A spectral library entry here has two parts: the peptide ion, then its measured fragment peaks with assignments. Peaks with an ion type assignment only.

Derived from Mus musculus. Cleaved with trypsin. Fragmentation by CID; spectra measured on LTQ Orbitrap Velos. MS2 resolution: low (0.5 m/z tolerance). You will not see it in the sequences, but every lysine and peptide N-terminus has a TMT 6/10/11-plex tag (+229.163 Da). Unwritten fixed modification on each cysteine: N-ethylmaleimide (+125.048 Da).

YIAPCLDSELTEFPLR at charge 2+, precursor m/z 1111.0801
1) 365.18	15 = a1
2) 393.21	84 = b1
3) 478.23	18 = a2
4) 506.33	79 = b2
5) 507.35	21 = b2 13C
6) 532.35	36 = y4
7) 577.40	93 = b3
8) 578.29	32 = b3 13C
9) 875.44	24 = y7
10) 1091.52	100 = y9
11) 1130.44	84 = b7
12) 1206.57	14 = y10
13) 1319.65	17 = y11
14) 1320.68	14 = y11 13C
15) 1346.37	31 = b9
16) 1644.71	100 = y13
17) 1689.75	26 = b12
18) 1715.71	48 = y14
19) 1828.77	20 = y15
Match confidence: near certain, 99%